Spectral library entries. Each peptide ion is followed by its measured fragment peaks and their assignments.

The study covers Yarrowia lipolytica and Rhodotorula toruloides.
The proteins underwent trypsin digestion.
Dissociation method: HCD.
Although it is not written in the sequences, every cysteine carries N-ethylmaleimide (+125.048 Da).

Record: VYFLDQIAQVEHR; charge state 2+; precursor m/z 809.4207
111.8676 6
120.0800 12 F immonium
129.8257 8
136.0747 31 Y immonium
149.3609 9
175.1189 22 y1
178.3206 52
219.0793 22
233.1638 13
235.1434 39 a2
263.1375 79 b2
290.1150 26
312.1764 41 y2
322.9087 11
410.2069 39 b3
441.2218 18 y3
540.2870 21 y4
604.8228 15 y10(2+)
638.3126 15 b5
668.3568 18
678.3555 52 y11(2+)
703.3882 11
739.3818 90 y6
759.8861 18 y12(2+)
766.3735 16 b6
800.4185 15 parent-H2O(2+)
850.4734 18
852.4684 54 y7
963.5079 17 y8-NH3
965.4989 28
980.5191 39 y8
1078.5156 20 y9-NH3
1093.5602 69
1095.5516 100 y9
1164.5997 50
1208.6318 52 y10
1327.6584 15
1355.7113 44 y11
Confidence: confident

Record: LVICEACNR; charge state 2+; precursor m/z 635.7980
120.0796 3
129.1016 3
130.0645 2
131.1172 3
136.0748 2
147.1117 5
173.1272 53
178.3171 4
185.1636 50 a2
201.1220 38
213.1584 40 b2
242.1484 13
244.0923 2
244.1647 5
258.1436 4
269.1851 2
276.1544 4
288.1694 2
299.1371 4
314.1522 5 internal IC-CO
314.2054 8
316.1654 2
326.2419 3 b3
331.2344 3
342.1464 7 internal IC
358.1015 2
423.2227 9
469.2048 2
469.7062 6
471.1891 2 internal ICE
473.1815 5 y6(2+)
478.7146 4
494.2603 6
505.2781 2
517.2168 4 y3
526.7427 6
529.7211 14 y7(2+)
534.7581 3
535.2541 14
569.7497 10
578.7557 2
588.2547 16 y4
617.7787 2
625.3000 2
626.2989 9
699.2723 2
712.3312 8
713.3356 11
717.2965 28 y5
782.3760 3
827.3583 21
828.3618 41
938.3961 11
939.3929 19
945.3519 76 y6
954.4271 18
955.4179 18
956.4194 44
1034.4539 3
1058.4368 100 y7
1068.4967 8
1069.5033 39
1156.4985 2
1157.5056 8 y8
Confidence: confident

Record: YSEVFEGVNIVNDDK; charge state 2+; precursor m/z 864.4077
120.0803 10 F immonium
136.0755 10 Y immonium
147.1113 7 y1
169.1324 31
169.1471 5
178.3171 23
197.1272 35
226.1526 8
233.0909 9 b2-H2O
244.1641 100
251.1027 6 b2
276.1322 15
328.0114 5
344.1956 17
345.1526 6
359.1896 12
362.1329 15 b3-H2O
363.1648 7
380.1446 15 b3
472.2549 28
479.2163 6 b4
487.2527 7 y9(2+)
491.2083 17 y4
517.2211 6
541.2767 16
559.2878 17
571.2408 8
590.2741 6 y5
615.3073 14
654.3621 23
672.3706 21
686.3442 24 y6-NH3
699.3062 9
702.0901 5
712.6377 5
765.8963 14
785.4540 15
797.3752 7
812.3893 13
814.4059 32
817.4042 10 y7
855.4428 20
885.4761 5
913.5105 8
924.4524 6
925.4424 17
942.4607 42
973.4933 27 y9
1012.5003 8
1041.5789 13
1055.5438 74
1102.5326 25 y10
1112.6050 16
1168.6279 23
1249.6013 32 y11
1255.6621 52
1287.6261 11
1348.6737 7 y12
1366.6932 13
1368.6973 10
1383.7151 27
1466.7284 7
1483.7500 29
1530.7803 23
Confidence: confident

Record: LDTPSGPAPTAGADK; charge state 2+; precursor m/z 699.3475
110.0701 5
110.8094 1
127.6419 1
147.1117 4 y1
151.8905 2
157.0963 3 internal PS-CO
178.3260 6
185.0905 6 internal PS
201.1230 4 a2
217.0828 2 internal DT
224.1022 3 internal PSG-H2O
229.1168 19 b2
242.1120 3 internal PSG
262.1363 4 y2
296.4572 2
330.1645 9 b3
390.1961 5 y4
410.2042 2 internal PSGPA
431.7142 2
461.2358 2 y5
496.2410 2 b5-H2O
525.7615 7 y12-H2O(2+)
534.7686 100 y12(2+)
535.2508 2
553.2565 3 b6-H2O
567.2749 3
576.2869 27 y13-H2O(2+)
585.2924 37 y13(2+)
633.7998 5 y14-H2O(2+)
659.3336 24 y7
681.3354 5
690.3423 11 parent-H2O(2+)
730.3691 5 y8
739.3488 2 b8
827.4247 30 y9
845.0824 2
884.4467 29 y10
922.4388 3
971.4785 25 y11
981.4589 3
1068.5303 46 y12
1169.5811 4 y13
Confidence: confident

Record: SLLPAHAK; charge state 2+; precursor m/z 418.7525
110.0703 9 H immonium
120.0799 1
173.1273 91 a2
173.1435 1
178.3157 1
183.1478 1 internal LP-CO
199.1788 2
201.1222 57 b2
209.1022 7 internal AH
211.1434 1 internal LP
218.1489 3 y2
227.1125 2
235.6389 1
237.0963 1
262.1520 16 y5(2+)
269.1852 3
306.1550 12 internal PAH
308.1342 9
314.2064 4 b3
318.6940 13 y6(2+)
337.1957 2 y3-H2O
349.1967 2
355.2079 17 y3
369.1990 2
373.2191 2
377.1430 1
377.1922 13 internal PAHA
391.2444 2
395.2012 3
412.5490 2
426.2448 7 y4
436.2271 2
453.2211 1
465.5524 1
470.2704 1
490.2753 4
498.7770 4
505.2867 5
508.2835 2
523.2981 100 y5
527.2921 1
614.2935 2
618.3727 3
636.3816 44 y6
636.5052 1
Confidence: probable